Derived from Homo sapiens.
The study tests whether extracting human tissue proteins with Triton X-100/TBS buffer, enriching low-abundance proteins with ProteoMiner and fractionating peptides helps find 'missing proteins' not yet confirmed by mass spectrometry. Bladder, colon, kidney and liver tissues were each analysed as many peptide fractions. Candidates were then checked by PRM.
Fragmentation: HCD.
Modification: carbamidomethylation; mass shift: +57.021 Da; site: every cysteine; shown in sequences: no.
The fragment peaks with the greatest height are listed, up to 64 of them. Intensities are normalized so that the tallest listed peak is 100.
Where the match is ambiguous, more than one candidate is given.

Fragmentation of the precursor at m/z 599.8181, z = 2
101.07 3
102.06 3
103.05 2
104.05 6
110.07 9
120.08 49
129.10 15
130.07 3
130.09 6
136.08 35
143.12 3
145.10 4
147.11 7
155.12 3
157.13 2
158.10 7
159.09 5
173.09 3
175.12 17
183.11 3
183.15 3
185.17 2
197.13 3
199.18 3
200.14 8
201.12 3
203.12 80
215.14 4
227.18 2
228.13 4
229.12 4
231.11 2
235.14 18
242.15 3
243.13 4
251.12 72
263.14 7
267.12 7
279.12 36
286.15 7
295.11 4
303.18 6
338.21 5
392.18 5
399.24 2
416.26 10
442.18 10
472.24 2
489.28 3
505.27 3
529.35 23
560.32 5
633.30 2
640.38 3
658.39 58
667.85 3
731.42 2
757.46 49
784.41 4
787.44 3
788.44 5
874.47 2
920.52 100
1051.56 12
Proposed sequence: FMYVELIQR [secure]
PTMs: none
Molecular formula: C56H87N13O14S
Theoretical neutral mass: 1197.6216 Da
Order not shown by the fragments: none
Fragment ions:
101.07 3 Q immonium
102.06 3 E immonium
103.05 2 none
104.05 6 M immonium
110.07 9 none
120.08 49 F immonium
129.10 15 none
130.07 3 none
130.09 6 none
136.08 35 Y immonium
143.12 3 none
145.10 4 none
147.11 7 none
155.12 3 none
157.13 2 none
158.10 7 none
159.09 5 none
173.09 3 none
175.12 17 y1
183.11 3 none
183.15 3 none
185.17 2 none
197.13 3 none
199.18 3 int(LI-CO)
200.14 8 none
201.12 3 int(VE-CO)
203.12 80 none
215.14 4 int(EL-CO)
227.18 2 int(LI)
228.13 4 none
229.12 4 int(VE)
231.11 2 none
235.14 18 int(YV-CO)
242.15 3 int(IQ)
243.13 4 int(EL)
251.12 72 a2
263.14 7 int(YV)
267.12 7 int(MY-CO)
279.12 36 b2
286.15 7 y2-NH3
295.11 4 int(MY)
303.18 6 y2
338.21 5 none
392.18 5 int(YVE)
399.24 2 y3-NH3
416.26 10 y3
442.18 10 b3
472.24 2 none
489.28 3 none
505.27 3 int(YVEL)
529.35 23 y4
560.32 5 none
633.30 2 none
640.38 3 y5-H2O
658.39 58 y5
667.85 3 none
731.42 2 none
757.46 49 y6
784.41 4 none
787.44 3 none
788.44 5 none
874.47 2 none
920.52 100 y7
1051.56 12 y8